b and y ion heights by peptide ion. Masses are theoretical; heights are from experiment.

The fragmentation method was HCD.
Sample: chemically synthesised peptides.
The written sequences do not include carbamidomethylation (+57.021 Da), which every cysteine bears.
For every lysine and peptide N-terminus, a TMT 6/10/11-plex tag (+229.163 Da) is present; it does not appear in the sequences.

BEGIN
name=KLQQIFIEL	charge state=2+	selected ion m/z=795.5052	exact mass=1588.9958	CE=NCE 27
peak_mz  intensity  assignment
261.145  20  y2
374.229  20  y3
478.818  100  b4^2+
535.360  340  b5^2+
587.428  20  b1
608.895  739  b6^2+
665.437  999  b7^2+
700.512  10  b2
729.958  909  b8^2+
828.571  20  b3
956.629  20  b4
1069.713  50  b5
1216.782  30  b6
1329.866  20  b7
END

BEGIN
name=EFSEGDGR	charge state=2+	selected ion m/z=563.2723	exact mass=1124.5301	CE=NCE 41
peak_mz  intensity  assignment
175.119  180  y1
232.140  999  y2
359.213  230  b1
404.189  120  y4
506.281  120  b2
593.313  130  b3
620.263  60  y6
722.356  80  b4
767.332  110  y7
779.377  90  b5
894.404  190  b6
951.426  40  b7
END

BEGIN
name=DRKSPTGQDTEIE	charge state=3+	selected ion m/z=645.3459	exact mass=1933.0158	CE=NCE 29
peak_mz  intensity  assignment
148.060  476  y1
261.145  405  y2
345.197  71  b1
473.298  24  b4^2+
664.888  24  b8^2+
722.401  167  b9^2+
772.925  95  b10^2+
795.420  24  y12^2+
837.447  999  b11^2+
893.989  167  b12^2+
END

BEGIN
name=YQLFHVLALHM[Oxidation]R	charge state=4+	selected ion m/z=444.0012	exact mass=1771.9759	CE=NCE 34
peak_mz  intensity  assignment
175.119  150  y1
230.110  140  y3^2+
286.652  50  y4^2+
322.154  150  y2
331.520  150  y8^3+
378.713  70  y6^2+
380.543  20  y9^3+
393.234  230  b1
428.247  869  y7^2+
459.213  210  y3
459.755  999  b5^2+
484.617  30  b10^3+
496.777  150  y8^2+
509.290  669  b6^2+
521.292  969  b2
565.832  360  b7^2+
570.311  20  y9^2+
572.297  70  y4
601.350  400  b8^2+
634.376  599  b3
643.334  100  y5
657.892  30  b9^2+
756.419  110  y6
781.445  370  b4
855.487  40  y7
918.503  20  b5
END